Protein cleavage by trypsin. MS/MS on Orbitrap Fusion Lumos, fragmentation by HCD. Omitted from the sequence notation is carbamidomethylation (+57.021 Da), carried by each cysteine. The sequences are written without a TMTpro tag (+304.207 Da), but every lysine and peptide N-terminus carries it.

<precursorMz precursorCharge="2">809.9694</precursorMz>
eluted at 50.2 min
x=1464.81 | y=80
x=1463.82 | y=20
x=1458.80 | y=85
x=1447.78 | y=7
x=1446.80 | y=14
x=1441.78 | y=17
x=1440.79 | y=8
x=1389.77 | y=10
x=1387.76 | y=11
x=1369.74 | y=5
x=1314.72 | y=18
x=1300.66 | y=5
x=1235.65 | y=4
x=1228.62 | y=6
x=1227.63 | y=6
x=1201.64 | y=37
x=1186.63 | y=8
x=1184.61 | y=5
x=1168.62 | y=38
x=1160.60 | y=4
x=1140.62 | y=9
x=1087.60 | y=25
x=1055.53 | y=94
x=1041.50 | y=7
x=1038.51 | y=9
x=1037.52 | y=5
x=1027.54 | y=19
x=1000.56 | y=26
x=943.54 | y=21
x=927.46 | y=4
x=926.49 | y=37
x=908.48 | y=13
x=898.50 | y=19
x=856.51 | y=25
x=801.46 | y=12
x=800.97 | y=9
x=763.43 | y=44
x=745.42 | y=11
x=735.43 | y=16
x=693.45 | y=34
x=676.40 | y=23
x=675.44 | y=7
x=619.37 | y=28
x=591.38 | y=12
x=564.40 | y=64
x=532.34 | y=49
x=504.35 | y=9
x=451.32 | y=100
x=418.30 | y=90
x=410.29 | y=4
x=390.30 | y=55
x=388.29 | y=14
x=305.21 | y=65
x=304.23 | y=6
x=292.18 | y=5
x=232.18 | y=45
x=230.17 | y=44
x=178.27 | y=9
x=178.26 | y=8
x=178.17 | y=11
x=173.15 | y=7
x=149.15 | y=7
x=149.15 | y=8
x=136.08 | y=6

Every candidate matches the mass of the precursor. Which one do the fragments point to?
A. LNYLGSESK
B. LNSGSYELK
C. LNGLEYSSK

B, namely LNSGSYELK. Count the b and y ions that match: 6 for A, 16 for B and 6 for C.

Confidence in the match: 0.99
Fragment assignments:
136.08 Y immonium
305.21 whole tag
390.30 a1
418.30 b1
451.32 y1
504.35 a2
532.34 b2
564.40 y2
591.38 a3
619.37 b3
675.44 y3-18
676.40 b4
693.45 y3
735.43 a5
745.42 b5-18
763.43 b5
800.97 p-18(2+)
801.46 p-17(2+)
856.51 y4
898.50 a6
908.48 b6-18
926.49 b6
943.54 y5
1000.56 y6
1027.54 a7
1037.52 b7-18
1038.51 b7-17
1055.53 b7
1087.60 y7
1140.62 a8
1168.62 b8
1184.61 y8-17
1201.64 y8